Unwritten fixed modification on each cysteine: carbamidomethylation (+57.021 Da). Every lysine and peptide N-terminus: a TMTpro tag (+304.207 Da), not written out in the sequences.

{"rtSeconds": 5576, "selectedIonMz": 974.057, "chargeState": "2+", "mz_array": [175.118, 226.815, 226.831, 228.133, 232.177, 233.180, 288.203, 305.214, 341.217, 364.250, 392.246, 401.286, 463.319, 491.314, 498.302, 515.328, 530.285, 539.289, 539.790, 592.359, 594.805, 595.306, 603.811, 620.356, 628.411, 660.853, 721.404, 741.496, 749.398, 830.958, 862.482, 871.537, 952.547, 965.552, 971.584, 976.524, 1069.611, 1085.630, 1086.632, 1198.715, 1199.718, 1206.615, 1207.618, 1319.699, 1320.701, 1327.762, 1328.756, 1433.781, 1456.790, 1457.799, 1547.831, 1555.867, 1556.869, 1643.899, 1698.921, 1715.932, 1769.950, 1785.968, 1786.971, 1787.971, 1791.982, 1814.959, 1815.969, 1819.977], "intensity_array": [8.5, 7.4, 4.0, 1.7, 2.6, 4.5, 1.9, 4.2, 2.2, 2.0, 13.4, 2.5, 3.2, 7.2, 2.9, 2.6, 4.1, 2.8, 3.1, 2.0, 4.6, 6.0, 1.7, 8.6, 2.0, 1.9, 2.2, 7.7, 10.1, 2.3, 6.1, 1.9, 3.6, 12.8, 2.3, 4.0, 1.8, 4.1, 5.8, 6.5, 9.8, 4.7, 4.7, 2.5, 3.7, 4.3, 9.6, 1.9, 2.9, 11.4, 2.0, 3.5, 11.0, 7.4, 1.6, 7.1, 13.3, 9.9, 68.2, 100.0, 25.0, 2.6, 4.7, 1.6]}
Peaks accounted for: 175.118 -> y1, 288.203 -> y2, 401.286 -> y3, 515.328 -> y4, 628.411 -> y5, 741.496 -> y6, 971.584 -> y8, 1085.630 -> y9, 1198.715 -> y10, 1327.762 -> y11, 1456.790 -> y12, 1555.867 -> y13, 392.246 -> b1, 491.314 -> b2, 620.356 -> b3, 749.398 -> b4, 862.482 -> b5, 976.524 -> b6, 1206.615 -> b8, 1319.699 -> b9, 498.302 -> y4-NH3, 364.250 -> a1, 463.319 -> a2, 592.359 -> a3, 721.404 -> a4, 341.217 -> internal LLN, 305.214 -> intact tag, 1207.618 -> b8 isotope, 1320.701 -> b9 isotope
Best match: SVEELNTELLNLLR
Posterior probability: 0.99
Modified residues: only the fixed ones | Chemical formula: C79[13C]7H148N20[15N]2O28 | Calculated mass: 1946.1009 Da | Backbone bonds with an ion: 12 of 13 | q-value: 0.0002 | Neutral mass: 1946.099 Da

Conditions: Peptides were generated by digestion with trypsin. Note that the instrument was Orbitrap Fusion Lumos.